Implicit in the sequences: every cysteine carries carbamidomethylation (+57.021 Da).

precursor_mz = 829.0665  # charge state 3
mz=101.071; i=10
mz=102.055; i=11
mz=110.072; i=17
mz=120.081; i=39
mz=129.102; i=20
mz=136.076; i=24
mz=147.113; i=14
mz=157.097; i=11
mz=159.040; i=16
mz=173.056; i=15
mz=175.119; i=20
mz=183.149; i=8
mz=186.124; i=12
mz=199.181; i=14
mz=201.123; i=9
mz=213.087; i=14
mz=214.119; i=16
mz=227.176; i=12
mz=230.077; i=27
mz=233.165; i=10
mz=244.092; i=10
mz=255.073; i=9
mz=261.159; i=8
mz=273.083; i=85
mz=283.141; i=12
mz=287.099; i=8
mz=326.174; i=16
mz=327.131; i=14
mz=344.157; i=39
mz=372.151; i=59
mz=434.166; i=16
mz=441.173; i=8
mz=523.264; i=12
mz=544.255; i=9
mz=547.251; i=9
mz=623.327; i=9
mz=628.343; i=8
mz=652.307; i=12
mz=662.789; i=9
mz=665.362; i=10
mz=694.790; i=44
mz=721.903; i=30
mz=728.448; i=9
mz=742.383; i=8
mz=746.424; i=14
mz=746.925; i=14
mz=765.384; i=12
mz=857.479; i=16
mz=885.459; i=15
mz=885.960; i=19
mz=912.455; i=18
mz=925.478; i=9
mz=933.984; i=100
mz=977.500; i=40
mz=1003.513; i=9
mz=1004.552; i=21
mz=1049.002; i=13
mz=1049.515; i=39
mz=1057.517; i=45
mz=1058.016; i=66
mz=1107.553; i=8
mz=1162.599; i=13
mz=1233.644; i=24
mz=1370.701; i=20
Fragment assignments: y1 +R (175.119); y5 (523.264); y6 +E (652.307); y7 +L (765.384); y8 +F (912.455); y9 +H (1049.515); y10 +L (1162.599); y11 +A (1233.644); y12 +H (1370.701); y17^2 (885.459); y18^2 +P (933.984); y19^2 +S (977.500); y20^2 +C (1057.517); b1 +[+43.0058]-D (159.040); b2 +N (273.083); b3 +V (372.151); y18-17^2 (925.478); y20-17^2 (1049.002); b2-18 (255.073); a3 (344.157); internal-NV-28 (186.124); internal-NV (214.119); internal-FL-28 (233.165); internal-FL (261.159); internal-PGGA (283.141); immonium E (102.055); immonium H (110.072); immonium F (120.081); y17^2 isotope (885.960); y20^2 isotope (1058.016)
Best hit: [+43.0058]-DNVCSPGGATIHALHFLESGGFR
Reliability: high
Modified residues: carbamylation on the N-terminus | Molecular formula: C107H161N33O34S | Calculated mass: 2484.1604 Da | Precursor error: +6.9 ppm | Explained intensity: 63% | Protein: Pyrroline-5-carboxylate reductase 2 (PYCR2, Q96C36) | Measured neutral mass: 2484.178 Da

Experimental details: Source organism: Homo sapiens. Sample details: material: cell line; strain: SNU119. Peptides were generated by digestion with trypsin. Fragmentation | HCD.